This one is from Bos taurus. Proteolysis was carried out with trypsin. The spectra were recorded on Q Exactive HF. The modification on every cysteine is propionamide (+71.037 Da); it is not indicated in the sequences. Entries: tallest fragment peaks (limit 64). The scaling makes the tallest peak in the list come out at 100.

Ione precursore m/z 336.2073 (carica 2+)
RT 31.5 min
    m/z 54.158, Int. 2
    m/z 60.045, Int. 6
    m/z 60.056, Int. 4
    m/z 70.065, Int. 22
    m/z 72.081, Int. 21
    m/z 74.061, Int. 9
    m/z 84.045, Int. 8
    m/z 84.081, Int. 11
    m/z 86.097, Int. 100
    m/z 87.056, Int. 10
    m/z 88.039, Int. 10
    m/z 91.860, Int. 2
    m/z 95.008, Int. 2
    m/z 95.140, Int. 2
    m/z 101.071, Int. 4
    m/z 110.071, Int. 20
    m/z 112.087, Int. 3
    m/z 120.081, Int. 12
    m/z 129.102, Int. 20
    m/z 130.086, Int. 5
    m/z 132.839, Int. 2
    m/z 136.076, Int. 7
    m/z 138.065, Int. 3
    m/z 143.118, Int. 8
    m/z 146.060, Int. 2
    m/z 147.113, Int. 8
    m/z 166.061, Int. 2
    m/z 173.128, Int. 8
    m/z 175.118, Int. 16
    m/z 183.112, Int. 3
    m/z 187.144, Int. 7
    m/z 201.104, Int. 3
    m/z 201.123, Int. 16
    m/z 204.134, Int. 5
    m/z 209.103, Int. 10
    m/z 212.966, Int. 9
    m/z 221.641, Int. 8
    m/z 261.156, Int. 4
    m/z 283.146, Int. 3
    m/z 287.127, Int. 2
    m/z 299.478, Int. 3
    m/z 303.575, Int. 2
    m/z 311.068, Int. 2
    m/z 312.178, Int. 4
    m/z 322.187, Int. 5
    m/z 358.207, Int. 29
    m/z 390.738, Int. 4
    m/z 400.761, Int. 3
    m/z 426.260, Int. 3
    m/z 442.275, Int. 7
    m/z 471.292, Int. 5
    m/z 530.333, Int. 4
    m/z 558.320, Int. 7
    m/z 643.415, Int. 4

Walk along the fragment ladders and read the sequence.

A precursor at m/z 336.2073 with charge 2+ means a neutral mass of 670.400 Da.

In the y series, reading runs from the C-terminus and begins at water plus a proton (19.018):
y1 147.113: +128.095 = K
y2 204.134: +57.021 = G
y3 261.156: +57.022 = G
y4 358.207: +97.051 = P
y5 471.292: +113.085 = L/I
y6 558.320: +87.028 = S
Last y -> MH+ (whole peptide): 113.09 = L/I

Matched to LSIPGGK, 670.401 Da calc. These steps cannot tell L from I.

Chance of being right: 0.99
Annotated peaks: imm S 60.045 | imm P 70.065 | imm K-NH3 84.081 | imm L/I 86.097 | y1-H2O 129.102 | y1-NH3 130.086 | y1 147.113 | a2 173.128 | b2-H2O 183.112 | b2 201.123 | y2 204.134 | y3 261.156 | y4 358.207 | y5 471.292 | y6 558.320